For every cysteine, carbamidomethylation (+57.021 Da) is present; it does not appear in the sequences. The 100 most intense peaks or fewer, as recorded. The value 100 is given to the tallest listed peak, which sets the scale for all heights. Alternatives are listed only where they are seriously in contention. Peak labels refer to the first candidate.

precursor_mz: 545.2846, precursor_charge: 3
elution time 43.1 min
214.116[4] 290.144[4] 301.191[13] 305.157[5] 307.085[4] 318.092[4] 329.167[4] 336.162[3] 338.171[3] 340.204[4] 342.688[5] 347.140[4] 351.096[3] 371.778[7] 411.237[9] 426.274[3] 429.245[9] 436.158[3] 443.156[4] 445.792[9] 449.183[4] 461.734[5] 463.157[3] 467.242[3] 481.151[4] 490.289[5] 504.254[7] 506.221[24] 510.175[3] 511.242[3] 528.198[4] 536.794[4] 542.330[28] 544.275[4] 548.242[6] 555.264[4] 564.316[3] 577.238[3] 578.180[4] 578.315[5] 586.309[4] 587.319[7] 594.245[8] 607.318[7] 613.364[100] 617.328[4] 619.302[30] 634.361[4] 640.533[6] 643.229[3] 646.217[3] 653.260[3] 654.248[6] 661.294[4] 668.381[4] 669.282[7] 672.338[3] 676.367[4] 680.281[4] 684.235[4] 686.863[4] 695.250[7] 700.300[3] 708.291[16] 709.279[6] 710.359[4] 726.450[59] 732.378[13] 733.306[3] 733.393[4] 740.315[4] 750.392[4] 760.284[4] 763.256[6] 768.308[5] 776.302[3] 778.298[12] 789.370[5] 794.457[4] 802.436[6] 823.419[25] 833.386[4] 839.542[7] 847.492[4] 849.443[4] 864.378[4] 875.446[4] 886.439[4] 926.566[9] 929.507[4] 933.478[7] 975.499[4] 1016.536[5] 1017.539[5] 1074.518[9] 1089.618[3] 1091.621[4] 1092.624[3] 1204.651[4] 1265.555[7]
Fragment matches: 301.191: y3; 429.245: y4; 542.330: y5; 613.364: y6; 726.450: y7; 839.542: y8; 926.566: y9; 1089.618: y10; 1204.651: y11; 708.291: b6; 411.237: y4-H2O; 528.198: b5-NH3; 778.298: b7-NH3; 1074.518: b10-H2O; 318.092: int(SDD); 426.274: int(LAIQ)
Peptide call: NLSDDYSLLAIQGPK
Conf.: confident
Elemental formula: C72H116N18O25; Theoretical neutral mass: 1632.8359 Da; Precursor error: -2.4 ppm; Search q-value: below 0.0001; Measured neutral mass: 1632.832 Da

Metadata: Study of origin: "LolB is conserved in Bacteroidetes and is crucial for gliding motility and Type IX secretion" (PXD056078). Material from Flavobacterium johnsoniae was analysed. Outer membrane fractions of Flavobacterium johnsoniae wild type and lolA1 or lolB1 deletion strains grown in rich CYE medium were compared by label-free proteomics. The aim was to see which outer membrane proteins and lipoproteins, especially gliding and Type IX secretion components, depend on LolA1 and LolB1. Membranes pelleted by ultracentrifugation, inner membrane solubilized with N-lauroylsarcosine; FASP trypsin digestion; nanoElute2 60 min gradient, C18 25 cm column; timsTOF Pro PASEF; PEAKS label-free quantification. The protease here was trypsin. Measurements were performed with timsTOF Pro as the instrument.